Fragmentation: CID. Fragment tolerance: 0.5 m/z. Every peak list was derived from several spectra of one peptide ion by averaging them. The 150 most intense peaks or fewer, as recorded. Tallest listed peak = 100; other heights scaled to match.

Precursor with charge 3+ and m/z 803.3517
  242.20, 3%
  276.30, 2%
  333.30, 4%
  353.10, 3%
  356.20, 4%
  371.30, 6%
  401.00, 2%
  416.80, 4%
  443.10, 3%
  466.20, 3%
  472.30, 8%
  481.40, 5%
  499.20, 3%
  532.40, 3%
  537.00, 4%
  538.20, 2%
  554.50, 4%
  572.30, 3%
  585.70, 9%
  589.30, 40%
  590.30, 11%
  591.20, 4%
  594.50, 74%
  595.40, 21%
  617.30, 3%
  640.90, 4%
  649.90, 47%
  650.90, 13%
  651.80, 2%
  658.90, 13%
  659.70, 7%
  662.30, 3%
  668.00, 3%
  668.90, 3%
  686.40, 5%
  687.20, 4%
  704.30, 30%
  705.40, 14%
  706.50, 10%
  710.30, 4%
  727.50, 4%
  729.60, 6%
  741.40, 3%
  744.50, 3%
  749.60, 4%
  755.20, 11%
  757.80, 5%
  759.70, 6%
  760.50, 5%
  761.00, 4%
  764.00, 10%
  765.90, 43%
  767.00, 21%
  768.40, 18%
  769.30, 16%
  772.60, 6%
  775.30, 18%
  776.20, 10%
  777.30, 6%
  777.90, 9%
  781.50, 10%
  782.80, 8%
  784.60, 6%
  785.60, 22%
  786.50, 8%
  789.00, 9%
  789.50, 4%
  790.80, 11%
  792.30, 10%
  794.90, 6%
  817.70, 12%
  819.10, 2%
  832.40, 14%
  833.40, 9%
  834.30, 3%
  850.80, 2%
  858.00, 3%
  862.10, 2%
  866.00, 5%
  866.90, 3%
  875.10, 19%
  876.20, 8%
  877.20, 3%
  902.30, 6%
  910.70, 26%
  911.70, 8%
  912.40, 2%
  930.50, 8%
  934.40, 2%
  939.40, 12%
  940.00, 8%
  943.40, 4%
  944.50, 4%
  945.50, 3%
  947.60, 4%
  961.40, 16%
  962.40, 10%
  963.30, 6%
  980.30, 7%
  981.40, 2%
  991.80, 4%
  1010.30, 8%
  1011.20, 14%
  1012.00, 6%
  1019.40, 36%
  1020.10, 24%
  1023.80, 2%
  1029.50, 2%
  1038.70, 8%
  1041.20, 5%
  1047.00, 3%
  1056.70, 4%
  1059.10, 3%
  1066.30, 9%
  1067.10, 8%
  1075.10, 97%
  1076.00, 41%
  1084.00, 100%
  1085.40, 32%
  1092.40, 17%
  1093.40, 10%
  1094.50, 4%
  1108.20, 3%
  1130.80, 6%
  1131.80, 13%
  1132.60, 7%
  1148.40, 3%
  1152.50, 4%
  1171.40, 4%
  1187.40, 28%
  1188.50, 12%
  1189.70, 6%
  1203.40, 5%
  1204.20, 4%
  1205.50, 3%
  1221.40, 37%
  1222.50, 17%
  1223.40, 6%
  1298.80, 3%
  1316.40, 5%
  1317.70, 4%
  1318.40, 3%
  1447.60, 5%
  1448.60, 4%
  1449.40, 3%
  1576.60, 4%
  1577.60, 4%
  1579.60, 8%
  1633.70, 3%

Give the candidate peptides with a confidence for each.
LKEC[Carbamidomethyl]EDTSEEPEEKDGAQGEK
ID confidence: 0.99

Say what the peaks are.
242.20: b2, 371.30: b3, 585.70: y11-NH3++ or y11-H2O++, 589.30: y6, 590.30: y6 M+1, 594.50: y11++, 649.90: b17+++ or y12-H2O++, 658.90: y12++, 704.30: y7, 705.40: y7 M+1, 765.90: y20+++, 775.30: b6, 776.20: b6 M+1, 789.00: b13++, 817.70: y15++, 832.40: y8, 833.40: y8 M+1, 875.10: y16++, 910.70: b15++, 930.50: y17-H2O++ or b16-NH3++, 943.40: y9-H2O, 961.40: y9, 962.40: y9 M+1, 1019.40: y18++, 1075.10: y19-H2O++, 1084.00: y19++, 1092.40: b9, 1093.40: b9 M+1, 1131.80: b20++, 1187.40: y11, 1188.50: y11 M+1, 1203.40: b10-H2O, 1221.40: b10, 1222.50: b10 M+1, 1447.60: b12, 1448.60: b12 M+1, 1576.60: b13, 1577.60: b13 M+1, 1633.70: y15